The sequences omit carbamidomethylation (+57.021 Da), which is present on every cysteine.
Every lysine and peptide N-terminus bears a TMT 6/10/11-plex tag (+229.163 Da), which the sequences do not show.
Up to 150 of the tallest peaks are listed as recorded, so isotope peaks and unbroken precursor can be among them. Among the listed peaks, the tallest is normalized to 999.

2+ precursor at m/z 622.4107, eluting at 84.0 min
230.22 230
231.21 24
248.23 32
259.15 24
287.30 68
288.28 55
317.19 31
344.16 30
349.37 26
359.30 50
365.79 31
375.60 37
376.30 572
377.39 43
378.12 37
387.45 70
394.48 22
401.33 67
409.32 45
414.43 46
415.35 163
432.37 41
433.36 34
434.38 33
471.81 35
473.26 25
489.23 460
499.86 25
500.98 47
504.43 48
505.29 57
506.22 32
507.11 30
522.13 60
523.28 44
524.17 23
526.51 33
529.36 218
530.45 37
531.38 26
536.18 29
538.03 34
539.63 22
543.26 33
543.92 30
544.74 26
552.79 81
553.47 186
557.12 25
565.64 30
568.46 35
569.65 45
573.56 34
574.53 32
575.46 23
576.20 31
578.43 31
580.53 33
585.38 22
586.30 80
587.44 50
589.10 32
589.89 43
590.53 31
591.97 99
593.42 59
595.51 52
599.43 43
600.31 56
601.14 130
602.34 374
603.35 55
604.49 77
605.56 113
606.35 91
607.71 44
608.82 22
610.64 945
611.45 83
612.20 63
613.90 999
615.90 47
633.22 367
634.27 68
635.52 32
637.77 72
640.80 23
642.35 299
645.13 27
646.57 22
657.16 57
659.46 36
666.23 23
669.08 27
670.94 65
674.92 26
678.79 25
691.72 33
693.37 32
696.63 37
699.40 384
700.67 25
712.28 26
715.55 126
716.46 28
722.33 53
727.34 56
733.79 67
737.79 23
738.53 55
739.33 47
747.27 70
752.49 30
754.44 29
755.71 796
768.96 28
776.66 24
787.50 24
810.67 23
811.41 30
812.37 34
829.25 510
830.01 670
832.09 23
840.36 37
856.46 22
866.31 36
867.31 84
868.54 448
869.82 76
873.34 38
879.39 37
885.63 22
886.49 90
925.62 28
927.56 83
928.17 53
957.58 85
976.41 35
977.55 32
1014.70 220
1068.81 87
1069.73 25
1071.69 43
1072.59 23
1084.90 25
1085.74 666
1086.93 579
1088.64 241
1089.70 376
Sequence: GQNLLIK, very strong, 99%
PTMs: only the fixed ones; Error: +0.2 ppm; Share of listed intensity explained: 34%; Cleavages seen: 6 of 6; From protein: Calnexin 1 (PAPYR_8154, A0ABQ8UFE8); Location: 191-197; Residues the ladder does not order: none
Marked peaks: 287.30 b1, 376.30 y1, 377.39 y1 iso1, 415.35 b2, 489.23 y2, 529.36 b3, 530.45 b3 iso1, 602.34 y3, 603.35 y3 iso1, 613.90 prec-H2O++, 642.35 b4, 715.55 y4, 716.46 y4 iso1, 755.71 b5, 829.25 y5, 868.54 b6, 957.58 y6

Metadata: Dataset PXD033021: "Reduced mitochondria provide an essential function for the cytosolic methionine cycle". The material is from Paratrimastix pyriformis. Differential centrifugation fractions (9 pellets plus cytosol); SP3 trypsin digestion; TMT10plex labelling; pooled and high-pH reversed-phase fractionated into 8 fractions; nanoLC on 50 cm EASY-Spray column, Orbitrap Fusion SPS-MS3. Experimental condition: material: cells; tmt channels: differential centrifugation subcellular fractions (LOPIT). The proteins underwent trypsin digestion. These are CID spectra acquired on Orbitrap Fusion. Low-resolution MS/MS; allow 0.5 m/z on fragment masses.